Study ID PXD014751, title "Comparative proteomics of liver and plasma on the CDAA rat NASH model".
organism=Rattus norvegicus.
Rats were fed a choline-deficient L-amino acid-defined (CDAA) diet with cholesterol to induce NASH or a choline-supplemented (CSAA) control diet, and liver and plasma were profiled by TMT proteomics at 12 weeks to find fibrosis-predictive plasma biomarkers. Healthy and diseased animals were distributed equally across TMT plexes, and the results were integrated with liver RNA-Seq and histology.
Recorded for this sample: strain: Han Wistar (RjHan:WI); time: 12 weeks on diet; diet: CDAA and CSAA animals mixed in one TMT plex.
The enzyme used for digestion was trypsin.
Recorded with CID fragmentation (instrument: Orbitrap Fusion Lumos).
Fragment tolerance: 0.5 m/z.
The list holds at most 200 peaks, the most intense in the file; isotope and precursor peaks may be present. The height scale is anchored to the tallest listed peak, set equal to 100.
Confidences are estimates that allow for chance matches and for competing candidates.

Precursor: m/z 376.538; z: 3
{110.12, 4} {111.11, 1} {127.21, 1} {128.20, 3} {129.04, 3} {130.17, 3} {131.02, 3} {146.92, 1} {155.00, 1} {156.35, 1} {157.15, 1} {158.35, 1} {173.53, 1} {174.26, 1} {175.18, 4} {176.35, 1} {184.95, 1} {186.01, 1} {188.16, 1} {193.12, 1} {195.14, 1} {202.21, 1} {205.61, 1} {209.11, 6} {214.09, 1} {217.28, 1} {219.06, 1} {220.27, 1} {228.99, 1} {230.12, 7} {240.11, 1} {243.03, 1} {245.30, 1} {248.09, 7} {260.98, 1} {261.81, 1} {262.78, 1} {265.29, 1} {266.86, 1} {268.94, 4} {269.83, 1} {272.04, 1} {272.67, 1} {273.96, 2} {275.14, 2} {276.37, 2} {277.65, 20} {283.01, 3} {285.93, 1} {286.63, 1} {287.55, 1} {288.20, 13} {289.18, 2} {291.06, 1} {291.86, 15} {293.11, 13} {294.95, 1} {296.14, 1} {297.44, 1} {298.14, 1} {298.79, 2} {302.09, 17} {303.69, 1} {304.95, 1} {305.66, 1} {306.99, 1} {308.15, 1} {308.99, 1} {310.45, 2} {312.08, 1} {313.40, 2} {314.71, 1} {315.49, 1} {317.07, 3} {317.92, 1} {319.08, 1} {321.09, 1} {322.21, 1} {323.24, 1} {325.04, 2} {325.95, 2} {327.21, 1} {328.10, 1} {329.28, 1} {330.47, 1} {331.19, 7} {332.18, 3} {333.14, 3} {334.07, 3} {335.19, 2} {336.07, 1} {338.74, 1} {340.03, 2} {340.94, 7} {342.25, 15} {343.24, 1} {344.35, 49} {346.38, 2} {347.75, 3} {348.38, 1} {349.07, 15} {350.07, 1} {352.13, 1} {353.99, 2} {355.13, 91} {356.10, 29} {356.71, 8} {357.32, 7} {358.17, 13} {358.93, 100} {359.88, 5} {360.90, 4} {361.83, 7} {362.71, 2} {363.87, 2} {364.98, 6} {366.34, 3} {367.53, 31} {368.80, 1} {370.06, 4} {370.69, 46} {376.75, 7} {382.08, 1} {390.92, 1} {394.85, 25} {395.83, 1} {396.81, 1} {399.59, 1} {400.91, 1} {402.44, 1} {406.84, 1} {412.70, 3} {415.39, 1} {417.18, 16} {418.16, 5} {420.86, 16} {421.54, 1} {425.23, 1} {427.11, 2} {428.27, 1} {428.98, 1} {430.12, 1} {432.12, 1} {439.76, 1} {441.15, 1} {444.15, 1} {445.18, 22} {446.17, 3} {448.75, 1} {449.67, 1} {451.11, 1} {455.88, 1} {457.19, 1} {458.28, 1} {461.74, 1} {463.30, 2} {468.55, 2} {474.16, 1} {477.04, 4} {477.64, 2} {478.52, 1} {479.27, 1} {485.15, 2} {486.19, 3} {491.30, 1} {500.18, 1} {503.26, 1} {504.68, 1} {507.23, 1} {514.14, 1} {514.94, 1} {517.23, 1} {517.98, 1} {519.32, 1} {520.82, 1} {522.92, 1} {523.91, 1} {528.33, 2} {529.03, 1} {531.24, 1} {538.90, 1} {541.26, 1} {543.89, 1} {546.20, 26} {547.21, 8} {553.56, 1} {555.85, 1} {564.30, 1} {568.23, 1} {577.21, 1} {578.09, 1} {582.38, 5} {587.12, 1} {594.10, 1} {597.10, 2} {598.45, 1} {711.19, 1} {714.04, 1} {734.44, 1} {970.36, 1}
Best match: [+229.1629]-SQHEELR
Confidence: almost certain
Other contenders: none
Modified residues: a TMT 6/10/11-plex tag on the N-terminus
Matched intensity: 23%
Backbone bonds with an ion: 6 of 6
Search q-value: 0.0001
Protein match: Golgi integral membrane protein 4 (Golim4, Q5BJK8)
Stretches of unproven order: none
Fragment ions:
110.12	H immonium
175.18	y1
288.20	y2
291.86	b3^2
317.07	b1
342.25	y5^2
370.69	precursor-18^3
417.18	y3
418.16	y3 iso1
420.86	b5^2
445.18	b2
446.17	b2 iso1
546.20	y4
547.21	y4 iso1
582.38	b3